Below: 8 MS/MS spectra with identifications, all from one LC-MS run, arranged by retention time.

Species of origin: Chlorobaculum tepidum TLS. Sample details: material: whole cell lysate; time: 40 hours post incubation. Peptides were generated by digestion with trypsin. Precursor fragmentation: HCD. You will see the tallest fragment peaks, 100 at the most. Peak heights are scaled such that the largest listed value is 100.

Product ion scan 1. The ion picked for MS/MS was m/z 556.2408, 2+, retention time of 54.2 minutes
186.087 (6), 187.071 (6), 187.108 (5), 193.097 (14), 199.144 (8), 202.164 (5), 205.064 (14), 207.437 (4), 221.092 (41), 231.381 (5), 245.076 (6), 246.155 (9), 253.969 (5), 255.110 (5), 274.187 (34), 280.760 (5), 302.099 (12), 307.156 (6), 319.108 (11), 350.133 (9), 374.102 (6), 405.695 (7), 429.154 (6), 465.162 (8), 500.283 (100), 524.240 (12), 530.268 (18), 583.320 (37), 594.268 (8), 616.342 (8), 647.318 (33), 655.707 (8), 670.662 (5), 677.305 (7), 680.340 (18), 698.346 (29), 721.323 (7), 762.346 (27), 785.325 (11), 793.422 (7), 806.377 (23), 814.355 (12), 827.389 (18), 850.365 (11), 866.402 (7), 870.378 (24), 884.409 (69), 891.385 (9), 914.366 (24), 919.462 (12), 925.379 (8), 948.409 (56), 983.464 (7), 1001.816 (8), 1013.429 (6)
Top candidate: YGEDM(+15.99)PEVR [99%]
Assignments: 274.187 -> y2, 500.283 -> y4, 647.318 -> y5, 762.346 -> y6, 891.385 -> y7, 948.409 -> y8, 221.092 -> b2, 350.133 -> b3, 465.162 -> b4, 583.320 -> y5-CH4SO, 698.346 -> y6-CH4SO, 827.389 -> y7-CH4SO, 884.409 -> y8-CH4SO, 193.097 -> a2, 524.240 -> precursor-CH4SO++, 302.099 -> internal GED

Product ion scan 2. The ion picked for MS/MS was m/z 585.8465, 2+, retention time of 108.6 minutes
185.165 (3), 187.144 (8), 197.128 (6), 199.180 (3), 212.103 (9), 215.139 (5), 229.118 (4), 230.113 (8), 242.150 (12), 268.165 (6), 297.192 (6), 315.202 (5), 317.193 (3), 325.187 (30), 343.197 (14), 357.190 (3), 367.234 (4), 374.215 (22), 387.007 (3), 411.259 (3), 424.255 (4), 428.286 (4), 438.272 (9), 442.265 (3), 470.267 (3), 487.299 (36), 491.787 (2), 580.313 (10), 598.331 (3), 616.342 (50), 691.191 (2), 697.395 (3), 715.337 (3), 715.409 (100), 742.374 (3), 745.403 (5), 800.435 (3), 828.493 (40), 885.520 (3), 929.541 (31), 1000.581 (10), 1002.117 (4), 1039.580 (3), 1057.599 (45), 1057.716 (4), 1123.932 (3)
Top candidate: IGATIVELGAAR [99%]
Assignments: 317.193 -> y3, 374.215 -> y4, 487.299 -> y5, 616.342 -> y6, 715.409 -> y7, 828.493 -> y8, 929.541 -> y9, 1000.581 -> y10, 1057.599 -> y11, 242.150 -> b3, 343.197 -> b4, 357.190 -> y4-NH3, 470.267 -> y5-NH3, 598.331 -> y6-H2O, 697.395 -> y7-H2O, 491.787 -> y10-H2O++, 1039.580 -> y11-H2O, 325.187 -> b4-H2O, 438.272 -> b5-H2O, 315.202 -> a4, 187.144 -> internal TI-CO, 197.128 -> internal TI-H2O, 212.103 -> internal GAT-H2O, 215.139 -> internal TI, 229.118 -> internal VE, 230.113 -> internal GAT

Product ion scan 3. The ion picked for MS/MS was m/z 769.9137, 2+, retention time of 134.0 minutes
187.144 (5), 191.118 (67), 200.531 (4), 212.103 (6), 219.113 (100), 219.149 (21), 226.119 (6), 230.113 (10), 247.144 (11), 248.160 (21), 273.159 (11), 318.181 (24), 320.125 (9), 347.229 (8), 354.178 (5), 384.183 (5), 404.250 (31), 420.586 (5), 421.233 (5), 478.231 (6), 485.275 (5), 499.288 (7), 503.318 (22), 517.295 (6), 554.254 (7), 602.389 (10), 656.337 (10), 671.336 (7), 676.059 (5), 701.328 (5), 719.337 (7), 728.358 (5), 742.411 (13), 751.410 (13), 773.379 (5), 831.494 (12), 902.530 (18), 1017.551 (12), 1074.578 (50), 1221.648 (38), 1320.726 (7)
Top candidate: AFVFGDATQVVGVTK [99%]
Assignments: 248.160 -> y2, 347.229 -> y3, 404.250 -> y4, 503.318 -> y5, 602.389 -> y6, 831.494 -> y8, 902.530 -> y9, 1017.551 -> y10, 1074.578 -> y11, 1221.648 -> y12, 1320.726 -> y13, 219.113 -> b2, 318.181 -> b3, 191.118 -> a2, 212.103 -> internal TQ-H2O, 219.149 -> internal FV-CO, 230.113 -> internal TQ, 247.144 -> internal FV, 320.125 -> internal FGD

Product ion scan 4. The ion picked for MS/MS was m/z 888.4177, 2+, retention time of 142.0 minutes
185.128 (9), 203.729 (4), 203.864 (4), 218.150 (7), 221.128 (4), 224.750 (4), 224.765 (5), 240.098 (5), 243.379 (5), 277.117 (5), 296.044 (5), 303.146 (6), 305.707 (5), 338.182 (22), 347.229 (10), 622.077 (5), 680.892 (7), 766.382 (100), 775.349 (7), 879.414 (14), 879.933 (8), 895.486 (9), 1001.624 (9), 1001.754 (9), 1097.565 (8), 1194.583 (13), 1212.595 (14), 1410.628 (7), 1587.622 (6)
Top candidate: EDYRDAMTTLLEYR [90%]
Assignments: 338.182 -> y2, 895.486 -> y7, 1097.565 -> y9, 1212.595 -> y10, 766.382 -> y12++, 1194.583 -> y10-H2O, 879.414 -> precursor-H2O++

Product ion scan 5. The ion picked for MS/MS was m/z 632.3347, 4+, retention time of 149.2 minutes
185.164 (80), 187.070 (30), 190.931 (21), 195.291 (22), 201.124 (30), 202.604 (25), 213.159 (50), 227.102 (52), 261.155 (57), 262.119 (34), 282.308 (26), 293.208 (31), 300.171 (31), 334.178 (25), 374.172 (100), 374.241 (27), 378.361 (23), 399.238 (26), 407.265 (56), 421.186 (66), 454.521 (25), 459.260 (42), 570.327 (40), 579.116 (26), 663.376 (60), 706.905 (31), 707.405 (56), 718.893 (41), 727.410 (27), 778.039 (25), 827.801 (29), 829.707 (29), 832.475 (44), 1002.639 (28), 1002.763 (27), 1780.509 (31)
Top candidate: LVFNNGEDALQSVGHIHAHLIGGK [90%]
Assignments: 261.155 -> y3, 374.241 -> y4, 832.475 -> y8, 570.327 -> y11++, 663.376 -> y13++, 727.410 -> y14++, 213.159 -> b2, 718.893 -> y14-NH3++, 185.164 -> a2

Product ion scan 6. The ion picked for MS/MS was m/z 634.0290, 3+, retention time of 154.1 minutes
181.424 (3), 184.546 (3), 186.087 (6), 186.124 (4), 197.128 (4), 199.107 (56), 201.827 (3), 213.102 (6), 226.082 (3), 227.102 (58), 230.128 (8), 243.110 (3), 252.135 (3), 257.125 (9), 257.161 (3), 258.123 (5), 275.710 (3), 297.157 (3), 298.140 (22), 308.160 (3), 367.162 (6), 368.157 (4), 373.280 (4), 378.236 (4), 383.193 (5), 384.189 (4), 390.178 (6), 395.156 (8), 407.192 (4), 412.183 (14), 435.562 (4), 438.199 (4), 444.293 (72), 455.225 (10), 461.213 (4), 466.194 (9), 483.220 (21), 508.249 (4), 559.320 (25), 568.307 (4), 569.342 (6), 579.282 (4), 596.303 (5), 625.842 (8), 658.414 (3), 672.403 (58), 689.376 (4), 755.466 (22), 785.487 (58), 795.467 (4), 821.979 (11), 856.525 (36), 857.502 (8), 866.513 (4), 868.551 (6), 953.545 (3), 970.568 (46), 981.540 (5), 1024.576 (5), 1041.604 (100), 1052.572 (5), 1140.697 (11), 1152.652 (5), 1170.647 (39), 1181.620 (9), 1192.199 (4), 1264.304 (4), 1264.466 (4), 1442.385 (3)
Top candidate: WAFNQISGKLPEGVILK [90%]
Assignments: 373.280 -> y3, 658.414 -> y6, 755.466 -> y7, 378.236 -> y7++, 868.551 -> y8, 1140.697 -> y11, 821.979 -> y15++, 857.502 -> y16++, 258.123 -> b2, 508.249 -> b9-NH3++, 230.128 -> a2

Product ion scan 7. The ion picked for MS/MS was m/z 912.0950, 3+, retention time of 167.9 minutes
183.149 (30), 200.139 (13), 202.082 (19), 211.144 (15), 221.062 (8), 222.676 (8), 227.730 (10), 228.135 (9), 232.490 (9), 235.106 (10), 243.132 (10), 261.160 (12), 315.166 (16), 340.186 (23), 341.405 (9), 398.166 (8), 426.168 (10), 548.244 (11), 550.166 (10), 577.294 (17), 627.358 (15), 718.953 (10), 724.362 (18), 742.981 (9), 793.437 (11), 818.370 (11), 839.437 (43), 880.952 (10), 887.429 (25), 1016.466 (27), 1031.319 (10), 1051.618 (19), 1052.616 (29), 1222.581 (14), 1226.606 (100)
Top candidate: TM(+15.99)GVDQAVNYANDLPLEYFSEVSR [90%]
Assignments: 577.294 -> y5, 724.362 -> y6, 887.429 -> y7, 1016.466 -> y8, 1226.606 -> y10, 818.370 -> b8, 340.186 -> internal PLE

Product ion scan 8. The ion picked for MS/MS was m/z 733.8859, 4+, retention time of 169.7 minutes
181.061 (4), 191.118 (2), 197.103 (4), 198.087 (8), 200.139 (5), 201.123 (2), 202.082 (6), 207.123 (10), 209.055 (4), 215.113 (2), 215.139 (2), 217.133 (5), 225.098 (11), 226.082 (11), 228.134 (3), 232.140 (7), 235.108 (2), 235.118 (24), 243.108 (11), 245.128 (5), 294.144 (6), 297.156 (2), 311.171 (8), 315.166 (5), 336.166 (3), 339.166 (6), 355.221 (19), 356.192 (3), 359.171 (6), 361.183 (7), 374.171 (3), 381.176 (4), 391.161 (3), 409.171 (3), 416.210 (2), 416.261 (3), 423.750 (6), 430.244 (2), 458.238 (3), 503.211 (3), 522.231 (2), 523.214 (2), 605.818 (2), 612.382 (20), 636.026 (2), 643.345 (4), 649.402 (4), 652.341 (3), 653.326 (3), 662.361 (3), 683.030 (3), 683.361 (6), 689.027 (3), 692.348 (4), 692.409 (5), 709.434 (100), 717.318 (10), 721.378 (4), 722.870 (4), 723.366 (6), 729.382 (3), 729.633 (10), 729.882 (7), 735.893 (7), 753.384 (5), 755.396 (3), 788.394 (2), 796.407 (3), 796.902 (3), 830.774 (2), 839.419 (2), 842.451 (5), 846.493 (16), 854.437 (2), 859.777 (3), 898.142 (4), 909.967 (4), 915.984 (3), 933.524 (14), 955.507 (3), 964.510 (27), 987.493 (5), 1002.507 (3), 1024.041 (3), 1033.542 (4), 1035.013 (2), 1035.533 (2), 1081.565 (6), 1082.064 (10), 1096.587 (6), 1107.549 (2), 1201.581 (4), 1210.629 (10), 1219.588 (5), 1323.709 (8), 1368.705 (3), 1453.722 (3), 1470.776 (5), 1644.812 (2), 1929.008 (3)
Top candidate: QNLSNLTPHPFNVFLNYSHPPVLQR [99%]
Assignments: 416.261 -> y3, 612.382 -> y5, 709.434 -> y6, 355.221 -> y6++, 846.493 -> y7, 423.750 -> y7++, 933.524 -> y8, 1096.587 -> y9, 1210.629 -> y10, 605.818 -> y10++, 1323.709 -> y11, 662.361 -> y11++, 1470.776 -> y12, 735.893 -> y12++, 842.451 -> y14++, 915.984 -> y15++, 964.510 -> y16++, 643.345 -> y16+++, 689.027 -> y17+++, 1081.565 -> y18++, 721.378 -> y18+++, 830.774 -> y21+++, 859.777 -> y22+++, 243.108 -> b2, 356.192 -> b3, 692.409 -> y6-NH3, 955.507 -> y16-H2O++, 1024.041 -> y17-H2O++, 225.098 -> b2-H2O, 226.082 -> b2-NH3, 339.166 -> b3-NH3, 652.341 -> b6-H2O, 653.326 -> b6-NH3, 753.384 -> b7-H2O, 987.493 -> b9-H2O, 722.870 -> b13-H2O++, 723.366 -> b13-NH3++, 796.407 -> b14-H2O++, 796.902 -> b14-NH3++, 909.967 -> b16-H2O++, 1035.013 -> b18-H2O++, 215.113 -> a2, 729.382 -> precursor-H2O++++, 729.633 -> precursor-NH3++++, 200.139 -> internal NL-CO, 201.123 -> internal LS, 202.082 -> internal SN, 207.123 -> internal PH-CO, 215.139 -> internal LT, 217.133 -> internal PF-CO, 228.134 -> internal NL, 235.118 -> internal PH, 245.128 -> internal PF, 297.156 -> internal NLS-H2O, 315.166 -> internal NLS, 336.166 -> internal TPH, 359.171 -> internal PFN, 416.210 -> internal SNLT, 458.238 -> internal PFNV, 692.348 -> internal PHPFNV, 729.882 -> precursor-NH3++++ isotope, 1082.064 -> y18++ isotope